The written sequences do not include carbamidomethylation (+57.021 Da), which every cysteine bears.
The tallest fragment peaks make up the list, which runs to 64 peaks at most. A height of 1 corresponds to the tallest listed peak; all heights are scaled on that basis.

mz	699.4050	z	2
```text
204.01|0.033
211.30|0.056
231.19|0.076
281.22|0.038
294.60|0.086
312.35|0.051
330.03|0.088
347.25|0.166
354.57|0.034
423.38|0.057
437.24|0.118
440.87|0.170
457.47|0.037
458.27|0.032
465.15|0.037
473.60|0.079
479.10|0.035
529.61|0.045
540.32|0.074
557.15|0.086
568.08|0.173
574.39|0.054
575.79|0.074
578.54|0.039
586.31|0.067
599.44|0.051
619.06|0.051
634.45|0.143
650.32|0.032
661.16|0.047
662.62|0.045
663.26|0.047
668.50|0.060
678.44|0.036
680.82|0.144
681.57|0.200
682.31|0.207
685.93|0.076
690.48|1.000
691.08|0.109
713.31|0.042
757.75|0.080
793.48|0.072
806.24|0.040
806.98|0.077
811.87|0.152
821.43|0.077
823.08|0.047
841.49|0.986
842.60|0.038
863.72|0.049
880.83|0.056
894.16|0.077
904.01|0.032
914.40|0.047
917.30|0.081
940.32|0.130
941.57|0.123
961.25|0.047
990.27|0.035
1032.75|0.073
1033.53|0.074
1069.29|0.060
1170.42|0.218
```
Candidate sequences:
  QVTEVPGIINSLK, high, 99%
Modifications: none; Molecular formula: C62H108N16O20; Monoisotopic mass: 1396.7926 Da; Mass error: +2.0 ppm; Explained intensity: 48%; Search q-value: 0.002; Protein: Acyltransferase (lp_0856, F9UM68); Position in protein: 536-548; Observed mass: 1396.795 Da; Order not fixed by the main ion series: Q1-V2, T3-E4, P6-I8, I9-N10, S11-K13
Identified fragments: y3 at 347.25, y5 at 574.39, y8 at 841.49, y9 at 940.32, y11 at 1170.42, b5 at 557.15, y3-NH3 at 330.03, b4-NH3 at 440.87, b5-NH3 at 540.32, b8-H2O at 806.24, b10-H2O at 1033.53, precursor-H2O^2 at 690.48, precursor-NH3^2 at 691.08, y8+i at 842.60

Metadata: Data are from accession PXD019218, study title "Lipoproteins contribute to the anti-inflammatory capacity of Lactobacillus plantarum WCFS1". The sample under study is from Lactiplantibacillus plantarum WCFS1. Sample details: strain: WCFS1; material: culture supernatant proteins; medium: chemically defined medium; extract: TCA precipitation, SDS-PAGE gel slices; genotype: lgt deletion mutant; fraction: gel slice 2. Peptides were generated by digestion with trypsin. How were the spectra acquired? On LTQ Orbitrap, using CID. Fragment tolerance: 0.5 m/z.